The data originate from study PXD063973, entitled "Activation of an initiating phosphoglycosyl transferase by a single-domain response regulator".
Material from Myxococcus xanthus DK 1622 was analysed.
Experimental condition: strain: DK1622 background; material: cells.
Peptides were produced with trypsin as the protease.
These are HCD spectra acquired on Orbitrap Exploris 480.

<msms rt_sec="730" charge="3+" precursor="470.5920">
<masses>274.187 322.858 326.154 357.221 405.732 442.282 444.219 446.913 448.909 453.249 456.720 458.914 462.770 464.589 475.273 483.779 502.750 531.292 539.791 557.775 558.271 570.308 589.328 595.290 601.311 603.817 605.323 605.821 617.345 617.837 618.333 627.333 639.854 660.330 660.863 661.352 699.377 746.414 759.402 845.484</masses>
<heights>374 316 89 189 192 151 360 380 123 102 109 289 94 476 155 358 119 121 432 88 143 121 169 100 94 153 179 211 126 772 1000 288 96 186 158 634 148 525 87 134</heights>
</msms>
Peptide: ASGVERPLRPGDR
Certainty: very low
Assignments: {"b8++": 405.732, "y4": 444.219, "y12+++": 446.913, "precursor-H2O+++": 464.589, "b9-NH3++": 475.273, "b9++": 483.779, "y9-NH3++": 539.791, "y10-NH3++": 589.328, "y11-H2O++": 617.345, "y11-NH3++": 617.837, "b12++": 618.333, "y12-H2O++": 660.863, "y12-NH3++": 661.352}